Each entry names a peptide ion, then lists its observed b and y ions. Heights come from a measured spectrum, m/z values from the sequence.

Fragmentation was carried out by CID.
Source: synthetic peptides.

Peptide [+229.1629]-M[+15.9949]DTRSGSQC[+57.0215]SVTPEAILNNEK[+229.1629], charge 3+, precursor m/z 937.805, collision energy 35
376.276   3.0 <y1> / 492.233   4.0 <b2> / 505.318   1.0 <y2> / 619.361   2.0 <y3> / 628.856   3.0 <y9^2+> / 678.298   2.0 <b10^2+> / 679.380   1.0 <y10^2+> / 727.832   4.0 <b11^2+>
728.914   3.0 <y11^2+> / 733.404   6.0 <y4> / 778.356   7.0 <b12^2+> / 846.488   7.0 <y5> / 891.403   4.0 <b14^2+> / 893.435   1.0 <b6> / 916.475   100.0 <y14^2+> / 926.922   2.0 <b15^2+>
959.572   2.0 <y6> / 983.464   6.0 <b16^2+> / 1030.609   3.0 <y7> / 1032.017   2.0 <y17^2+> / 1040.006   2.0 <b17^2+> / 1097.027   2.0 <b18^2+> / 1110.068   1.0 <y18^2+> / 1154.049   1.0 <b19^2+>
1159.652   1.0 <y8> / 1160.592   21.0 <y19^2+> / 1218.105   2.0 <y20^2+> / 1218.570   4.0 <b20^2+> / 1256.705   8.0 <y9> / 1357.752   2.0 <y10> / 1454.656   1.0 <b11> / 1555.704   1.0 <b12>

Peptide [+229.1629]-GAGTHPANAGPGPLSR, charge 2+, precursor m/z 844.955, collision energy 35
287.192   3.0 <b1> / 358.229   6.1 <b2> / 415.250   8.1 <b3> / 468.248   1.0 <b8^2+> / 470.254   1.0 <y10^2+> / 472.288   7.1 <y4> / 503.767   1.0 <b9^2+> / 516.298   18.2 <b4>
529.309   2.0 <y5> / 532.278   2.0 <b10^2+> / 580.804   1.0 <b11^2+> / 587.310   1.0 <y12^2+> / 609.315   10.1 <b12^2+> / 626.362   15.1 <y6> / 653.357   40.4 <b5> / 657.841   1.0 <b13^2+>
666.344   4.0 <y14^2+> / 683.383   15.1 <y7> / 701.863   4.0 <y15^2+> / 714.383   4.0 <b14^2+> / 750.410   4.0 <b6> / 754.421   12.1 <y8> / 757.899   6.1 <b15^2+> / 821.447   8.1 <b7>
868.464   8.1 <y9> / 935.490   11.1 <b8> / 939.501   5.1 <y10> / 1006.527   14.1 <b9> / 1036.553   100.0 <y11> / 1063.548   11.1 <b10> / 1173.612   19.2 <y12> / 1217.622   2.0 <b12>
1274.660   4.0 <y13> / 1331.682   6.1 <y14> / 1402.719   3.0 <y15> / 1427.759   1.0 <b14> / 1514.791   4.0 <b15>

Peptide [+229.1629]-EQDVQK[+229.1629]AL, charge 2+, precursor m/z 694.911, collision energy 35
359.213   12.0 <b1> / 451.779   2.0 <y6^2+> / 487.271   7.0 <b2> / 515.808   1.0 <y7^2+> / 560.397   14.0 <y3> / 593.845   49.0 <b6^2+> / 602.298   78.0 <b3> / 629.364   100.0 <b7^2+>
688.456   8.0 <y4> / 701.367   4.0 <b4> / 787.524   60.0 <y5> / 829.425   10.0 <b5> / 902.551   11.0 <y6> / 1030.609   12.0 <y7>

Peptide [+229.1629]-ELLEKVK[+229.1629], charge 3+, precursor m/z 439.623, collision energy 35
238.176   6.0 <y2^2+> / 302.223   21.0 <y3^2+> / 359.213   6.0 <b1> / 366.744   5.0 <y4^2+> / 376.276   98.0 <y1> / 421.763   15.0 <b5^2+> / 423.287   3.0 <y5^2+> / 471.297   42.0 <b6^2+>
472.297   15.0 <b2> / 475.344   100.0 <y2> / 479.829   8.0 <y6^2+> / 585.381   39.0 <b3> / 603.439   13.0 <y3> / 714.424   69.0 <b4> / 732.482   3.0 <y4> / 842.518   11.0 <b5>

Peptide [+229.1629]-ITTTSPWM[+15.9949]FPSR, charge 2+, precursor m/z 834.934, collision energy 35
343.254   55.9 <b1> / 359.204   59.7 <y3> / 444.302   23.4 <b2> / 506.272   15.6 <y4> / 545.350   24.7 <b3> / 562.763   3.9 <y9^2+> / 613.287   1.3 <y10^2+> / 646.397   29.9 <b4>
653.308   6.5 <y5> / 663.811   3.9 <y11^2+> / 733.429   57.1 <b5> / 936.440   35.1 <y7> / 1016.561   14.3 <b7> / 1023.472   27.3 <y8> / 1124.519   27.3 <y9> / 1163.597   18.2 <b8>
1225.567   18.2 <y10> / 1310.665   100.0 <b9> / 1326.615   63.6 <y11> / 1494.750   7.8 <b11>

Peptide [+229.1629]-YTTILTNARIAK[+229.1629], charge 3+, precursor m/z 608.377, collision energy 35
358.753   3.1 <y4^2+> / 376.276   31.2 <y1> / 393.234   21.9 <b1> / 394.271   15.6 <y5^2+> / 447.313   78.1 <y2> / 451.293   6.2 <y6^2+> / 494.281   12.5 <b2> / 501.816   6.2 <y7^2+>
558.359   15.6 <y8^2+> / 560.397   71.9 <y3> / 595.329   15.6 <b3> / 614.901   12.5 <y9^2+> / 632.367   50.0 <b9^2+> / 665.424   21.9 <y10^2+> / 688.909   6.2 <b10^2+> / 708.413   43.8 <b4>
716.498   100.0 <y4> / 724.427   15.6 <b11^2+> / 821.497   40.6 <b5> / 922.545   9.4 <b6> / 1002.626   3.1 <y7> / 1036.588   3.1 <b7> / 1107.625   3.1 <b8> / 1115.710   3.1 <y8>